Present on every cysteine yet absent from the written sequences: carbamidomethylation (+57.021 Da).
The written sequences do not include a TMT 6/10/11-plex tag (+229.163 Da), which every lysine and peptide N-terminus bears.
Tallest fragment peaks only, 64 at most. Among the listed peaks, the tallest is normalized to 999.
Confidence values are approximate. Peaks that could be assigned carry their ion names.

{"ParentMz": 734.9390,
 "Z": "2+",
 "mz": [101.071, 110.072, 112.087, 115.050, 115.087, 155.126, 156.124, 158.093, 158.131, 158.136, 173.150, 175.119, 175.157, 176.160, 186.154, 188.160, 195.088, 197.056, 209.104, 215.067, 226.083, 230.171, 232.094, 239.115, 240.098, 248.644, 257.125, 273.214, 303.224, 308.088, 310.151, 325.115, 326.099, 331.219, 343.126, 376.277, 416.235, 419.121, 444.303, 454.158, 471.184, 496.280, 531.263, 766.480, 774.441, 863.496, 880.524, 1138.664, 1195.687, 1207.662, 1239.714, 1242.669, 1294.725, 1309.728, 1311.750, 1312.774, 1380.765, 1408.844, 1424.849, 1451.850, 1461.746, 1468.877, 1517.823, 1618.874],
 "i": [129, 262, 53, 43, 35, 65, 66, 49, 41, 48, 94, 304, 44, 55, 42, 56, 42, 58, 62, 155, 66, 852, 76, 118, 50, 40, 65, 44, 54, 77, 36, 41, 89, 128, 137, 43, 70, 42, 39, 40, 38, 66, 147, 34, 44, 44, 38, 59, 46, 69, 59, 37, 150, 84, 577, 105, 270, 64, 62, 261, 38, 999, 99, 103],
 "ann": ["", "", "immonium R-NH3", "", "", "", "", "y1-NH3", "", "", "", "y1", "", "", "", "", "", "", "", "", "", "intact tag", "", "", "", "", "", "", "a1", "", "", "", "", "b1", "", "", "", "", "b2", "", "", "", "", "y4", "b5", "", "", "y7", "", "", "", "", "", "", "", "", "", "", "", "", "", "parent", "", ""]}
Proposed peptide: TLCVAYKR
Conf.: 90%
Runners-up: -
Theoretical neutral mass: 1467.8638 Da
Intensity explained: 36%
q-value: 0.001
Order not shown by the fragments: C3-V4, Y6-K7

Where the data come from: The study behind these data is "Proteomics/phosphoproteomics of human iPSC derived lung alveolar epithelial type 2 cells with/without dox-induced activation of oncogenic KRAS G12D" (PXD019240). Species: Homo sapiens. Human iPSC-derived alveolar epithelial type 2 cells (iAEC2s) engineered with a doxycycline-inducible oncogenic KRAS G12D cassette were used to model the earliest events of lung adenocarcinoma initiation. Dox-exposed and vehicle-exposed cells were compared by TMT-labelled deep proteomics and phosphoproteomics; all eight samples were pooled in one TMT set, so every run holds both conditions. Recorded for this sample: strain: iPSC line with NKX2-1 GFP and SFTPC tdTomato reporters; material: iPSC-derived alveolar epithelial type 2 cells; genotype: doxycycline-inducible KRAS G12D in AAVS1; extract: whole proteome; tmt mix: doxycycline vs vehicle. Peptides were generated by digestion with trypsin. Instrument for these spectra: Q Exactive HF-X. These are deconvoluted peaks, so an ion of higher charge, the precursor included, can appear at its 1+ m/z.